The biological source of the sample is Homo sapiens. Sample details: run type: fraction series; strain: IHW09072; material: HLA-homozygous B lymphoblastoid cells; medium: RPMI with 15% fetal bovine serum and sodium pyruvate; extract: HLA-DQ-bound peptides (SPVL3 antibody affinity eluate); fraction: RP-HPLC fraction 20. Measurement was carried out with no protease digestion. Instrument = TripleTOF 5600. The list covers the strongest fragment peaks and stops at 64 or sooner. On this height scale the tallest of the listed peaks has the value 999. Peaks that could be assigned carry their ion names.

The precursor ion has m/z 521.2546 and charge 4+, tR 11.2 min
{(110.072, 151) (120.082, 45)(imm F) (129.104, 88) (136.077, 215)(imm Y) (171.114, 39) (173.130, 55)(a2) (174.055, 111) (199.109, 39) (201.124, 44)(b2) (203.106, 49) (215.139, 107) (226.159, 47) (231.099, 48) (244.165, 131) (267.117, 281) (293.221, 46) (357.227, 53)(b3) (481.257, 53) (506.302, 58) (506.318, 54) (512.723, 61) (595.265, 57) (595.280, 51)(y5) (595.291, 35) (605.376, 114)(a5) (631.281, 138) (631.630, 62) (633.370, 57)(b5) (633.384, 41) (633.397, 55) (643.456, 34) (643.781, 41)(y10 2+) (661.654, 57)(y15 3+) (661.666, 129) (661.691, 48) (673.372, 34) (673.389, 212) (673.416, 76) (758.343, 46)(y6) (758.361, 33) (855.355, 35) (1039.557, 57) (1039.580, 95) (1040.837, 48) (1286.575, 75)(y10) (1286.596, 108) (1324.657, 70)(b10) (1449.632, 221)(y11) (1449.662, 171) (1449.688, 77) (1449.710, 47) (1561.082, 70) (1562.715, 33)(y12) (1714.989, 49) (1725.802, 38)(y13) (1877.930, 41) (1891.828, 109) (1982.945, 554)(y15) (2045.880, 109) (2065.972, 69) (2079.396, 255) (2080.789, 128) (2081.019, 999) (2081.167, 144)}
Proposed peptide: VTRYIYNREEYARFDS
Assignment confidence: high
Mods: none; Formula: C93H136N26O29; Theoretical neutral mass: 2080.9967 Da; Mass error: -3.5 ppm; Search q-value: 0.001; From protein: HLA class II histocompatibility antigen, DQ beta 1 chain (HLA-DQB1, P01920); Residues: 59-74; Measured neutral mass: 2080.989 Da; Order not fixed by the main ion series: N7-E10, A12-S16